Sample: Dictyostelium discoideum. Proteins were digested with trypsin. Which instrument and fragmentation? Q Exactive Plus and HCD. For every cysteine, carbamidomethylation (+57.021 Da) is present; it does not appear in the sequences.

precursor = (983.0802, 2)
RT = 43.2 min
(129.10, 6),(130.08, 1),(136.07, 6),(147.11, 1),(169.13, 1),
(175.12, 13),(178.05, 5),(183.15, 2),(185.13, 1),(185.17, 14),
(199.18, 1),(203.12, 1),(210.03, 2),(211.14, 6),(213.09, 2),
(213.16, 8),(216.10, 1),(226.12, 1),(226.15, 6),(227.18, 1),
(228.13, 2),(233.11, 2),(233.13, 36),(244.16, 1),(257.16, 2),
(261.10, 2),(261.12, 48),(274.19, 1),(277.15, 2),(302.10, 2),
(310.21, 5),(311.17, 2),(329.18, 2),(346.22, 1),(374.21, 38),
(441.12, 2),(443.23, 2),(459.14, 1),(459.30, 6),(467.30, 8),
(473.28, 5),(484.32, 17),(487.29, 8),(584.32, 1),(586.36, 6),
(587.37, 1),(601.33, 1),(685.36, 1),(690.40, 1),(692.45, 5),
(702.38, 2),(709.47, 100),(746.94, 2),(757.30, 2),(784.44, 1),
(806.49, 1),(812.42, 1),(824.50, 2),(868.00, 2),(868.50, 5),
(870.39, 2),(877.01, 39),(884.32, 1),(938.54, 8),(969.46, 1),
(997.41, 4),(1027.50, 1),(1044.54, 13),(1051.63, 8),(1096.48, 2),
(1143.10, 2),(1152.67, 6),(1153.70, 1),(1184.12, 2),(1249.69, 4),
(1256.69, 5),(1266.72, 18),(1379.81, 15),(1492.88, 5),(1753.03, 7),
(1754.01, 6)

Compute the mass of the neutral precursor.
(m/z − 1.00728) × 2 = 1964.146 Da.

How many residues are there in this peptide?
The peptide is 17 residues long.

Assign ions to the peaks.
imm(Y)	136.07
y1	175.12
internal-IP-CO	183.15
a2	185.17
internal-LI-CO	199.18
internal-IP	211.14
internal-DP	213.09
b2	213.16
internal-NT	216.10
internal-PK	226.15
internal-LI	227.18
internal-IN	228.13
internal-PY-CO	233.13
y2-NH3	257.16
internal-PY	261.12
y2	274.19
internal-YL	277.15
b3	310.21
internal-INT-H2O	311.17
internal-INT	329.18
internal-IPY	374.21
y4-NH3	467.30
b4	473.28
y4	484.32
internal-IPYL	487.29
b5	586.36
internal-PYLIN	601.33
y12^2	690.40
y6-NH3	692.45
internal-PYLINT	702.38
y6	709.47
y13^2	746.94
y7-H2O	806.49
y7	824.50
y15-H2O^2	868.00
y15-NH3^2	868.50
y15^2	877.01
y8	938.54
y9	1051.63
y10	1152.67
y11-NH3	1249.69
b11	1256.69
y11	1266.72
y12	1379.81
y13	1492.88

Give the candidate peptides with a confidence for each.
VIPYLINTLNDPKPLVR
Confidence in the match: 99%